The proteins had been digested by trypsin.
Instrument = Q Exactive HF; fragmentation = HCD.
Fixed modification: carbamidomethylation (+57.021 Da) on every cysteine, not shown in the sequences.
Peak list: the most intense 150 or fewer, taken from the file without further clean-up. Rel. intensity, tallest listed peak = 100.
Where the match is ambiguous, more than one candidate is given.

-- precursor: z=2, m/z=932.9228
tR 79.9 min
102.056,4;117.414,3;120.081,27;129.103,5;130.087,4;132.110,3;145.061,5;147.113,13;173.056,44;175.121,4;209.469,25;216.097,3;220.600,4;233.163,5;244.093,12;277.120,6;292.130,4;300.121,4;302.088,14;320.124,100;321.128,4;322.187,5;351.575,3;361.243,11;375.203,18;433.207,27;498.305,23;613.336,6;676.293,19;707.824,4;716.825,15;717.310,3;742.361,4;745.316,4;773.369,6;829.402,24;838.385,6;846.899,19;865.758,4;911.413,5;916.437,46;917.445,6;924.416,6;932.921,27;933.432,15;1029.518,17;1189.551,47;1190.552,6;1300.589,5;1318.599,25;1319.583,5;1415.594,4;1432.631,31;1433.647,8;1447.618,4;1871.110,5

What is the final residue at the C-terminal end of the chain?
Lysine, K.

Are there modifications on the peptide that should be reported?
Yes. Mods: carbamylation on the N-terminus.

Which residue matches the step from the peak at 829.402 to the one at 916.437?
gap=87.035; residue=serine (S); residue mass=87.032

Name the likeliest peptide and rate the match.
#1 (+43.01)-EFLNECLSSEDHTIK, 90%

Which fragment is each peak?
320.124 [b2], 1189.551 [y10], 916.437 [y8], 173.056 [b1], 1432.631 [y12], 433.207 [b3], 120.081 [Imm-F], 932.921 [precursor^2], 1318.599 [y11], 829.402 [y7], 498.305 [y4], 676.293 [b5], 846.899 [y14^2], 375.203 [internal FLN], 1029.518 [y9], 716.825 [y12^2], 147.113 [y1], 244.093 [internal NE], 361.243 [y3], 924.416 [precursor-NH3^2], 613.336 [y5], 838.385 [y14-NH3^2], 773.369 [y13^2], 1190.552 [y10 13C], 917.445 [y8 13C], 129.103 [y1-H2O], 1300.589 [y11-H2O], 145.061 [a1], 707.824 [y12-H2O^2], 742.361 [y6], 292.130 [a2], 130.087 [y1-NH3], 1415.594 [y12-NH3], 102.056 [Imm-E], 321.128 [b2 13C], 216.097 [internal NE-CO]